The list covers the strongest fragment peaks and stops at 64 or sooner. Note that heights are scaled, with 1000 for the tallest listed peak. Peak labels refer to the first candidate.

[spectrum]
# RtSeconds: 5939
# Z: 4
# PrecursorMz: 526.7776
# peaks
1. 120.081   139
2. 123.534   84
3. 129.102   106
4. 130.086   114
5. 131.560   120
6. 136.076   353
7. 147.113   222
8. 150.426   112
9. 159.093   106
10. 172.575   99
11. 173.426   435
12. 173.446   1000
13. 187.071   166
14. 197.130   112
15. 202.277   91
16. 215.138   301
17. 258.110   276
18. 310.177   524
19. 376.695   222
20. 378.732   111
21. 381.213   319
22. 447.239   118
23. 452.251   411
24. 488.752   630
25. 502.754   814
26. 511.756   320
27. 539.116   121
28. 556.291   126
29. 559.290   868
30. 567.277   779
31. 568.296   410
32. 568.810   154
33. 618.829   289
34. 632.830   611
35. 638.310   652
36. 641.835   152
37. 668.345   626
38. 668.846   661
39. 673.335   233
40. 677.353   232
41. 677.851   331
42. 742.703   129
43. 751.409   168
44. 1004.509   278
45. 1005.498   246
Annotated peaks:
* 147.113 = y1
* 310.177 = y2
* 381.213 = y3
* 452.251 = y4
* 567.277 = y5
* 638.310 = y6
* 751.409 = y7
* 511.756 = b8++
* 568.296 = b9++
* 641.835 = b10++
* 677.353 = b11++
* 129.102 = y1-H2O
* 130.086 = y1-NH3
* 673.335 = b5-H2O
* 1004.509 = b8-H2O
* 502.754 = b8-H2O++
* 559.290 = b9-H2O++
* 632.830 = b10-H2O++
* 668.345 = b11-H2O++
* 668.846 = b11-NH3++
* 215.138 = a2
* 187.071 = int(AD)
* 258.110 = int(ADA)
* 120.081 = imm(F)
* 136.076 = imm(Y)
* 677.851 = b11++ isotope
Match: ELYERPPHLFAIADAAYK
Estimated confidence: almost certain, 99%
Also possible: none close
Modifications: none
Chemical formula: C99H146N24O27
Monoisotopic mass: 2103.0789 Da
Bond coverage: 10 of 17
Taxon: Mus musculus
Measured neutral mass: 2103.081 Da
Stretches of unproven order: E1-H8

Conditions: Derived from Mus musculus. Conditions of this sample: material: testis lysate; treatment: SLX/SLXL1 antibody immunoprecipitation. Protease used: trypsin. MS2 fragmentation method: HCD.